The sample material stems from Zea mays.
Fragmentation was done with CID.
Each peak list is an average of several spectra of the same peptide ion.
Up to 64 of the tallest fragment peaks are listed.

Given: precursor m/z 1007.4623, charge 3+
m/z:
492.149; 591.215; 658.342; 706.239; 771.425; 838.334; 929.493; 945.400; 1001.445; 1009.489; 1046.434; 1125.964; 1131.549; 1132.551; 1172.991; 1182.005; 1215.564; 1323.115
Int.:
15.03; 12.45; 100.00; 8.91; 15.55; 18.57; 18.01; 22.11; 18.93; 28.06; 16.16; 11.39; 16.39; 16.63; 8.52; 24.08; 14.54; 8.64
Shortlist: {"MNMDVDNENFQHTVTLSDGTIPEGTVR": "very likely"}
Chemical formula: C125H198N36O47S2
Intensity explained: 87%
Cleavages seen: 8 of 26
Peak labels:
ion	m/z
y6	658.342
y7	771.425
y9	929.493
y11	1131.549
y22 2+	1215.564
b4	492.149
b5	591.215
b6	706.239
b14 2+	838.334
b16 2+	945.400
b18 2+	1046.434
b21 2+	1182.005
b21-H2O 2+	1172.991
p-H2O 3+	1001.445
y11 isotope	1132.551